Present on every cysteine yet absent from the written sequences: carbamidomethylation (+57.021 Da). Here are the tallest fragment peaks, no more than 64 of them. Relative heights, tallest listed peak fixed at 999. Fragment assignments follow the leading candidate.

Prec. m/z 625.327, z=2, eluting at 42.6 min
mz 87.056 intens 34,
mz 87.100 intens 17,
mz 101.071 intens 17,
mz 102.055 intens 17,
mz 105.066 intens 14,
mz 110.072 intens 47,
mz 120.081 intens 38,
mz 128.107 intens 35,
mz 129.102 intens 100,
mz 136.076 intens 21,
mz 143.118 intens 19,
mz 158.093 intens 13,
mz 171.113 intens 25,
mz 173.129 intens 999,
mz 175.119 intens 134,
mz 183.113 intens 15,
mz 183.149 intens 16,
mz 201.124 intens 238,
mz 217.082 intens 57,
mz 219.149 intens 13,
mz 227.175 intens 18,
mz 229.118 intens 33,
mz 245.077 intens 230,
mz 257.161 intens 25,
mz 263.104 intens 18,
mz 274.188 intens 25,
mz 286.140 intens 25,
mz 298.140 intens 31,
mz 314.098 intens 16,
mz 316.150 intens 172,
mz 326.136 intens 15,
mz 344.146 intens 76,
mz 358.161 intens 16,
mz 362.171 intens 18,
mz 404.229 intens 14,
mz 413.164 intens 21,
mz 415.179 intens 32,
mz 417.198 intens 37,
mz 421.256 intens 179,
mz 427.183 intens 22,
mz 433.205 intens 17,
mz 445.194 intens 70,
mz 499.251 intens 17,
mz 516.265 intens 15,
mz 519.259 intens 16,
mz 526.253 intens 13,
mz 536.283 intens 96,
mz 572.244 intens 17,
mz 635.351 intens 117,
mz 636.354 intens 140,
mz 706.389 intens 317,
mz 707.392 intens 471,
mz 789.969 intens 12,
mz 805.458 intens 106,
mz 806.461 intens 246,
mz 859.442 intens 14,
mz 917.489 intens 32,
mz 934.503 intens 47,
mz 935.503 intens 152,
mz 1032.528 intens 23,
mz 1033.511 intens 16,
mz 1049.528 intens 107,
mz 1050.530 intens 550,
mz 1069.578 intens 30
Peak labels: {"102.06": "Imm-E", "120.08": "Imm-F", "143.12": "internal-VA-CO", "158.09": "y1-NH3", "171.11": "internal-VA", "173.13": "a2", "175.12": "y1", "183.11": "b2-H2O", "201.12": "b2", "217.08": "internal-DE-CO", "229.12": "internal-ID", "245.08": "internal-DE", "257.16": "y2-NH3", "263.10": "internal-DF", "274.19": "y2", "286.14": "internal-AVD", "298.14": "b3-H2O", "316.15": "b3", "326.14": "internal-DEV-H2O", "344.15": "internal-DEV", "358.16": "internal-IDE", "362.17": "internal-VDF", "404.23": "y3-NH3", "417.20": "a4", "421.26": "y3", "427.18": "b4-H2O", "433.21": "internal-AVDF", "445.19": "b4", "516.27": "y9-H2O++", "519.26": "y4-NH3", "526.25": "b5-H2O", "536.28": "y4", "635.35": "y5", "706.39": "y6", "805.46": "y7", "934.50": "y8", "1049.53": "y9"}
Candidate sequences:
1. SIDEVAVDFVR, probability 0.65
2. SIEDVAVDFVR, probability 0.05
Observed mass: 1248.639 Da

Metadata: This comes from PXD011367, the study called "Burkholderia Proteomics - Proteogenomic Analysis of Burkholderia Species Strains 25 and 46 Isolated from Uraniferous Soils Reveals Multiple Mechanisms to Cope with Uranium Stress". Biological source: Burkholderia sp. H5.7(2011). Experimental condition: strain: SRS-46; genome: SAMN08567954; material: cells; treatment: untreated (no uranium); dose: 0 µM uranium; time: 1 day; medium: 4 M medium with 0.04% yeast extract. Digest: trypsin. The instrument in this experiment was Q Exactive.